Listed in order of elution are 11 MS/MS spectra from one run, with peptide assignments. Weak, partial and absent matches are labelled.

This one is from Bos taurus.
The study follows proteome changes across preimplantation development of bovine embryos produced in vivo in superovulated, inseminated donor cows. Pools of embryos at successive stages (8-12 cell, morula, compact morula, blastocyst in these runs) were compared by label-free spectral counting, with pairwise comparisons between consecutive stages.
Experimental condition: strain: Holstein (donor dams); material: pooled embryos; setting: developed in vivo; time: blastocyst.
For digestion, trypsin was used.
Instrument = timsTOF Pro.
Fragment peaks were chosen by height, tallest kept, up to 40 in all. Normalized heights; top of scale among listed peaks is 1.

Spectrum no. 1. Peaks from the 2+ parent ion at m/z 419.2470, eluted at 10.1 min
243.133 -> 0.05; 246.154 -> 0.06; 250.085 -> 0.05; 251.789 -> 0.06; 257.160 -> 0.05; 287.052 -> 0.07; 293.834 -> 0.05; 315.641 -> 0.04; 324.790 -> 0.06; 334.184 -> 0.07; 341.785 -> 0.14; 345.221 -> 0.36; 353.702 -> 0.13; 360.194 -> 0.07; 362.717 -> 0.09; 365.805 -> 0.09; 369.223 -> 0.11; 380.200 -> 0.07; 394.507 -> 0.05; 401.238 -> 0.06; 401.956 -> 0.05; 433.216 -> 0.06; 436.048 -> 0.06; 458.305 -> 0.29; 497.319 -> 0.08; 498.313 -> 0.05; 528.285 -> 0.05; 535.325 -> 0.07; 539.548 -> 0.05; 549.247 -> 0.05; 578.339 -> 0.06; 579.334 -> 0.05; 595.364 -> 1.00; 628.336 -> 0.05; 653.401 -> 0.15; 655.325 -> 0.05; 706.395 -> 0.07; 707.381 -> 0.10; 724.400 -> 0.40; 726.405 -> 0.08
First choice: IEHLAVR
ID confidence: 99%
PTMs: none; Theoretical neutral mass: 836.4868 Da; Precursor mass error: -8.8 ppm; Intensity explained: 55%; Bonds covered: 4 of 6; Source protein: E3 SUMO-protein ligase RanBP2 (RANBP2, P48820)
Interpreted peaks:
- 243.133: b2
- 257.160: y2-NH3
- 345.221: y3
- 353.702: y6-H2O++
- 458.305: y4
- 578.339: y5-NH3
- 595.364: y5
- 706.395: y6-H2O
- 707.381: y6-NH3
- 724.400: y6

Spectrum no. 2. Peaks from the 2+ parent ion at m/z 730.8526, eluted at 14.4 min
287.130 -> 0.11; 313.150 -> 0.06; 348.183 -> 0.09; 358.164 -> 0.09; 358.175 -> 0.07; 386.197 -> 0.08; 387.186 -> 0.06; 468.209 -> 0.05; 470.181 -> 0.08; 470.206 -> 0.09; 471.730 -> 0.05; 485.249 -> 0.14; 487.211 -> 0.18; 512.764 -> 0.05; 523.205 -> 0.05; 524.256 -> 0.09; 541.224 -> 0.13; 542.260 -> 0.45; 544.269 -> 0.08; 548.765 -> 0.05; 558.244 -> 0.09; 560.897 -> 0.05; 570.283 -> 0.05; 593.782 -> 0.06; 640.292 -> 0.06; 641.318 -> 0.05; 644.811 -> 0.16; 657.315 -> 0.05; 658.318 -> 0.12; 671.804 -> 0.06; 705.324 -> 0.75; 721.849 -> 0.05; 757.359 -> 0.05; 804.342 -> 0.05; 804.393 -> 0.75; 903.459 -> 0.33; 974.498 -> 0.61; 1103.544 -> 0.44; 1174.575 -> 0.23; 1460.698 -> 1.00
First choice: TANAEAVVYGHGSGK
ID confidence: 99%
PTMs: none; Theoretical neutral mass: 1459.7056 Da; Precursor mass error: -10.2 ppm; Intensity explained: 84%; Bonds covered: 10 of 14; Source protein: Small ribosomal subunit protein uS9m (MRPS9, Q58DQ5)
Interpreted peaks:
- 287.130: b3
- 348.183: y4
- 358.164: b4
- 468.209: y5-NH3
- 470.181: b5-NH3
- 485.249: y5
- 487.211: b5
- 524.256: y6-H2O
- 541.224: b6-NH3
- 542.260: y6
- 558.244: b6
- 640.292: b7-NH3
- 644.811: y13++
- 657.315: b7
- 705.324: y7
- 721.849: prec-H2O++
- 804.393: y8
- 903.459: y9
- 974.498: y10
- 1103.544: y11
- 1174.575: y12
- 1460.698: prec

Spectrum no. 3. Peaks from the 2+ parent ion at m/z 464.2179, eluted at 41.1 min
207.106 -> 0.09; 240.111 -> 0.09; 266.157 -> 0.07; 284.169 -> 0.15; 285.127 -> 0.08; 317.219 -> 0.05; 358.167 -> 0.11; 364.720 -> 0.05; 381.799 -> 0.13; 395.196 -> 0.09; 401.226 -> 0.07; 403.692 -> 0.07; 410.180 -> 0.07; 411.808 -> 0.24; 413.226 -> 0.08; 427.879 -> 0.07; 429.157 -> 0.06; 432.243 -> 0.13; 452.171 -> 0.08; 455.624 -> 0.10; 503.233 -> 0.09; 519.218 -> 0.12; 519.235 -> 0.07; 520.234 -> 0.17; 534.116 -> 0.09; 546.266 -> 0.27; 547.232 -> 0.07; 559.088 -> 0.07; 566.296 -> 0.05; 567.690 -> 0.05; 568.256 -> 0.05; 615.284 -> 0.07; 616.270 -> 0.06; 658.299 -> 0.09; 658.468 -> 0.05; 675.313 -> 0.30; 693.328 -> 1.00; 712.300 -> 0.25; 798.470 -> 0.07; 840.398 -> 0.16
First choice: SFFDFHK
ID confidence: 95%
PTMs: none; Theoretical neutral mass: 926.4287 Da; Precursor mass error: -8.0 ppm; Intensity explained: 40%; Bonds covered: 4 of 6; Source protein: Carboxypeptidase (SCPEP1, Q2NKZ9)
Interpreted peaks:
- 284.169: y2
- 413.226: y3-H2O
- 546.266: y4
- 547.232: internal FDFH
- 675.313: y5-H2O
- 693.328: y5
- 840.398: y6

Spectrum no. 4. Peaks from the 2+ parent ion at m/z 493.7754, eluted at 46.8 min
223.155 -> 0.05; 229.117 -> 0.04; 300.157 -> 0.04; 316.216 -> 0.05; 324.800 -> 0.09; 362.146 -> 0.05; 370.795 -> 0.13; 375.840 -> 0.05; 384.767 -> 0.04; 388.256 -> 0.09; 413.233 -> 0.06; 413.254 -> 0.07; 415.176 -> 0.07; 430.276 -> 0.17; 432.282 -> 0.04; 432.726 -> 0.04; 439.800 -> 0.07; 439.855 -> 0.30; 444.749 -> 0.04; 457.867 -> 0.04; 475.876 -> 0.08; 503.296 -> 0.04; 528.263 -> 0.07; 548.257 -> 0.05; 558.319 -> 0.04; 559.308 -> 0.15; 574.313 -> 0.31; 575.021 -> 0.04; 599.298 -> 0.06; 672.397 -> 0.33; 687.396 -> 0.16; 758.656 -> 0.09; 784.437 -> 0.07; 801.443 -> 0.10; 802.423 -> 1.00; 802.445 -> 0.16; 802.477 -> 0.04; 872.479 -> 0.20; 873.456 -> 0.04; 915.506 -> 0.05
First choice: ALDLADLQK
ID confidence: 99%
PTMs: none; Theoretical neutral mass: 985.5444 Da; Precursor mass error: -8.3 ppm; Intensity explained: 39%; Bonds covered: 5 of 8; Source protein: Transmembrane protein 214 (TMEM214, A4FV45)
Interpreted peaks:
- 388.256: y3
- 413.233: b4
- 415.176: internal DLAD
- 574.313: y5
- 599.298: b6
- 687.396: y6
- 802.423: y7
- 915.506: y8
Probable second peptide in the scan: LAELEAALR [z=2] - y4 430.276, y6 672.397, y7 801.443, y8 872.479

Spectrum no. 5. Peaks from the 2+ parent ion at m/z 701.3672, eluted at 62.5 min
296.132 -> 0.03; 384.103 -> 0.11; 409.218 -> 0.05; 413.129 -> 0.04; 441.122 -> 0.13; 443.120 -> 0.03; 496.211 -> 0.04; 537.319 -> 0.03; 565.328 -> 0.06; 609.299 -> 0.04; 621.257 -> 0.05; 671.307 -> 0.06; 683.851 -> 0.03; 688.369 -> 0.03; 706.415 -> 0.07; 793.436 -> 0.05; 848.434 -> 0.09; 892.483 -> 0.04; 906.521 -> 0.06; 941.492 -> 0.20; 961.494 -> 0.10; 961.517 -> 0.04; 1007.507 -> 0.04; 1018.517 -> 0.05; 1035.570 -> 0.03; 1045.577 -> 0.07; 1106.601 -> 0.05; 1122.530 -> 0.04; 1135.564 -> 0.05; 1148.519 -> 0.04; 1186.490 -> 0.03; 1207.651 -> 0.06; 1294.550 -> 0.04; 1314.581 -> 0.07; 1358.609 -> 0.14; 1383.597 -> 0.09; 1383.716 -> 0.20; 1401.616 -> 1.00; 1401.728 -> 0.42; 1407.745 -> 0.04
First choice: GHTAEILDFALSK
ID confidence: 90%
PTMs: none; Theoretical neutral mass: 1400.7300 Da; Precursor mass error: -7.2 ppm; Intensity explained: 22%; Bonds covered: 6 of 12; Source protein: Angio-associated migratory cell protein (AAMP, Q3SZK1)
Interpreted peaks:
- 296.132: b3
- 496.211: b5
- 565.328: y5
- 609.299: b6
- 793.436: y7
- 906.521: y8
- 1035.570: y9
- 1106.601: y10
- 1207.651: y11
- 1401.728: prec

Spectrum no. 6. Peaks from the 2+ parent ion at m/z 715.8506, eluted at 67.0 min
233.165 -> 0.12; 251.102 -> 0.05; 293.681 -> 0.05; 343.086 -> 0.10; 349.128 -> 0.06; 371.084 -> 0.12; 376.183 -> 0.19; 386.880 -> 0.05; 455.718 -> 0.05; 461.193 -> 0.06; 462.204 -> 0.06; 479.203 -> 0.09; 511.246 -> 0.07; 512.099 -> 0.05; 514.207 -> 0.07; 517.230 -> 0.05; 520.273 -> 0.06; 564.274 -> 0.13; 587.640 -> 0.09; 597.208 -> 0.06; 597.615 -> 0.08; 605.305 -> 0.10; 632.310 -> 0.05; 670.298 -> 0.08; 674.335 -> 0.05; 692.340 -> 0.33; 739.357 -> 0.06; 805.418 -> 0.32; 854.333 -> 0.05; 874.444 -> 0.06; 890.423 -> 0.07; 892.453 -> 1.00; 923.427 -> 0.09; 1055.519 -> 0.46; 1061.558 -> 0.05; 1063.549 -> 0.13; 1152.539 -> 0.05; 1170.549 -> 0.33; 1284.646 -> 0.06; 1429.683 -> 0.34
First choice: FLDYSISDEITK
ID confidence: 99%
PTMs: none; Theoretical neutral mass: 1429.6977 Da; Precursor mass error: -7.7 ppm; Intensity explained: 58%; Bonds covered: 6 of 11; Source protein: Mini-chromosome maintenance complex-binding protein (MCMBP, A5PJM5)
Interpreted peaks:
- 233.165: a2
- 251.102: internal YS
- 376.183: b3
- 605.305: y5
- 674.335: y6-H2O
- 692.340: y6
- 739.357: b6
- 805.418: y7
- 874.444: y8-H2O
- 892.453: y8
- 1055.519: y9
- 1152.539: y10-H2O
- 1170.549: y10

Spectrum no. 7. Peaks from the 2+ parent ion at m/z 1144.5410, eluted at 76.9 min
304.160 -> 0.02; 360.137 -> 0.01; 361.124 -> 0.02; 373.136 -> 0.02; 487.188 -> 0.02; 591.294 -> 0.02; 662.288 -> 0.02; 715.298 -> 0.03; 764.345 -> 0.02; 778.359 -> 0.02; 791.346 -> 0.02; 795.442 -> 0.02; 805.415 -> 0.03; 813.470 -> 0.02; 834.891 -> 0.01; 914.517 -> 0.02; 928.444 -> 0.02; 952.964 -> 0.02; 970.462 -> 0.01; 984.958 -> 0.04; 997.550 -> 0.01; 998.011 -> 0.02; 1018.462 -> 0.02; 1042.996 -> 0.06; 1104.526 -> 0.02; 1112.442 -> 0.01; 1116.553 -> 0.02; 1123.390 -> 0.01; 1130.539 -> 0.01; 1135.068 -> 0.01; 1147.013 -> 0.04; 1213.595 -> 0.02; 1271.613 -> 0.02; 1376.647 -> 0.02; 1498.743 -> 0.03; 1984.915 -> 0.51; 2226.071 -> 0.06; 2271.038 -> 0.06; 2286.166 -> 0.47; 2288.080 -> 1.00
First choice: GFVPNM(ox)QVEGVFYVNDSLEK
ID confidence: 90%
PTMs: oxidation on M6; Theoretical neutral mass: 2287.0831 Da; Precursor mass error: -6.8 ppm; Intensity explained: 59%; Bonds covered: 6 of 19; Source protein: RNA-splicing ligase RtcB homolog (RTCB, Q5E9T9)
Interpreted peaks:
- 304.160: b3
- 591.294: y5
- 662.288: b6
- 715.298: internal PNM(ox)QVE
- 1018.462: b9
- 1213.595: y10
- 1498.743: y13
- 1984.915: y17
- 2288.080: prec

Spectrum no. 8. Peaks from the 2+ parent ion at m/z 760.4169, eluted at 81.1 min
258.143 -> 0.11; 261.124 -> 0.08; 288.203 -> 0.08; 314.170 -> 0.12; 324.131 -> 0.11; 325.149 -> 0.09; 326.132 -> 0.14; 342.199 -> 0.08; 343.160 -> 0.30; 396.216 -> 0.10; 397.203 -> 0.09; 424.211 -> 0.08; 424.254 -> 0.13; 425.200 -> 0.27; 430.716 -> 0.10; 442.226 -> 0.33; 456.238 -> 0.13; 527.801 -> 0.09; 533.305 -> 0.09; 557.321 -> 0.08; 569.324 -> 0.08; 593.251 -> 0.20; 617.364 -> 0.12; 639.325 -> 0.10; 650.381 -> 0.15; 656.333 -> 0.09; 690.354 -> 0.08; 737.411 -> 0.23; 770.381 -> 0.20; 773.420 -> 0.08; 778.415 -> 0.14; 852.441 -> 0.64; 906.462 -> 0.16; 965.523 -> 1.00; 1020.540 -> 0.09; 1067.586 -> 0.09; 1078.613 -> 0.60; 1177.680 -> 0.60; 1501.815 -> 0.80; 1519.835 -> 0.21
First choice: QDVVILDSLNYIK
ID confidence: 99%
PTMs: none; Theoretical neutral mass: 1518.8294 Da; Precursor mass error: -6.6 ppm; Intensity explained: 59%; Bonds covered: 6 of 12; Source protein: Protein KTI12 homolog (KTI12, Q148I5)
Interpreted peaks:
- 314.170: internal DVV
- 325.149: b3-H2O
- 326.132: b3-NH3
- 342.199: internal ILD
- 343.160: b3
- 424.211: b4-H2O
- 425.200: b4-NH3
- 442.226: b4
- 650.381: y5
- 737.411: y6
- 852.441: y7
- 965.523: y8
- 1078.613: y9
- 1177.680: y10
- 1519.835: prec

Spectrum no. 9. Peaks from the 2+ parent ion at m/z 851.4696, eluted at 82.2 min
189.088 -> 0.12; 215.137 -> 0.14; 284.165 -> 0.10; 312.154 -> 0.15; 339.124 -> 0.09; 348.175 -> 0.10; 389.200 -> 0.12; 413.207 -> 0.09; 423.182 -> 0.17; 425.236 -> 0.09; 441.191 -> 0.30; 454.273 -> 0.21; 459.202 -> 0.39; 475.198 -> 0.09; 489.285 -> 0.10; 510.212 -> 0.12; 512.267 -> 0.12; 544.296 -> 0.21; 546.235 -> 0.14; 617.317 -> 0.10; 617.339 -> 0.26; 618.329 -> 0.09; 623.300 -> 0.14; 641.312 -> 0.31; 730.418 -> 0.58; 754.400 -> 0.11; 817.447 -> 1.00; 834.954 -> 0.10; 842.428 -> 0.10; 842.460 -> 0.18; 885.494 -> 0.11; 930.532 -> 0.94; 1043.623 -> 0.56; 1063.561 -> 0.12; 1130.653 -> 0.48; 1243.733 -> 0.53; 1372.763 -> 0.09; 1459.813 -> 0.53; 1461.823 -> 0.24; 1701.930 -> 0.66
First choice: EISELSLLSLYGIHK
ID confidence: 99%
PTMs: none; Theoretical neutral mass: 1700.9349 Da; Precursor mass error: -6.0 ppm; Intensity explained: 76%; Bonds covered: 11 of 14; Source protein: Prostatic acid phosphatase (ACP3, A6H730)
Interpreted peaks:
- 215.137: a2
- 284.165: y2
- 312.154: b3-H2O
- 441.191: b4-H2O
- 454.273: y4
- 459.202: b4
- 617.339: y5
- 641.312: b6-H2O
- 730.418: y6
- 754.400: b7-H2O
- 817.447: y7
- 842.460: prec-H2O++
- 885.494: b8
- 930.532: y8
- 1043.623: y9
- 1130.653: y10
- 1243.733: y11
- 1372.763: y12
- 1459.813: y13
- 1701.930: prec

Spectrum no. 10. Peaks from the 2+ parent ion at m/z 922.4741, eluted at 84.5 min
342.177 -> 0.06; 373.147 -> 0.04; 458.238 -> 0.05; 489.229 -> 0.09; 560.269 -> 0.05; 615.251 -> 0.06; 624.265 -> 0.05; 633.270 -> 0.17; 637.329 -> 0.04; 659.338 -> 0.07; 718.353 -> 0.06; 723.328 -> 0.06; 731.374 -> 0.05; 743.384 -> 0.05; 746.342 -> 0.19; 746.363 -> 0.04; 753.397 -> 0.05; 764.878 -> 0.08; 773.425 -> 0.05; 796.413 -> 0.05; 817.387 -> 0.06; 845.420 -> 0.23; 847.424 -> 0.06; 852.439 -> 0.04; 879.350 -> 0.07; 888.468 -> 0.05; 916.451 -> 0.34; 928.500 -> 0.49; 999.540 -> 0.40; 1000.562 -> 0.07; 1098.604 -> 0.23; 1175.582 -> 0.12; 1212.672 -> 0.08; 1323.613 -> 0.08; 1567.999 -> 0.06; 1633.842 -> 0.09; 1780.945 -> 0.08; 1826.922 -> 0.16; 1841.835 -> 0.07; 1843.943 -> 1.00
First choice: WADLM(ox)LVAPLDANTLGK
ID confidence: 90%
PTMs: oxidation on M5; Theoretical neutral mass: 1842.9550 Da; Precursor mass error: -11.6 ppm; Intensity explained: 64%; Bonds covered: 5 of 16; Source protein: Phosphopantothenoylcysteine decarboxylase (PPCDC, A0A3Q1MNK4)
Interpreted peaks:
- 373.147: b3
- 615.251: b5-H2O
- 633.270: b5
- 718.353: a6
- 746.342: b6
- 845.420: b7
- 916.451: b8
- 928.500: y9
- 999.540: y10
- 1098.604: y11
- 1633.842: b16-CH4SO
- 1843.943: prec

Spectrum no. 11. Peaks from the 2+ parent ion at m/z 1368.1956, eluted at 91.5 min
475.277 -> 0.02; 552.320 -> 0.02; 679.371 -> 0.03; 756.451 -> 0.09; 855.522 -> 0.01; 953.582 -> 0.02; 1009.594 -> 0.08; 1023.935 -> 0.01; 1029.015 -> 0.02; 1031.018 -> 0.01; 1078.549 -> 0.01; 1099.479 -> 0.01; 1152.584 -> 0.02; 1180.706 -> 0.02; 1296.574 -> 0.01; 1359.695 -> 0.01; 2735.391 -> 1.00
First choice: IVGYFVSGC(cam)DPTIM(ox)GIGPVPAISGALK
ID confidence: 60%
Interpreted peaks:
- 475.277: y5
- 679.371: b6
- 756.451: y8
- 855.522: y9
- 1009.594: y11
- 1029.015: y21++
- 1078.549: y22++
- 1296.574: b12
- 1359.695: prec-NH3++
- 2735.391: prec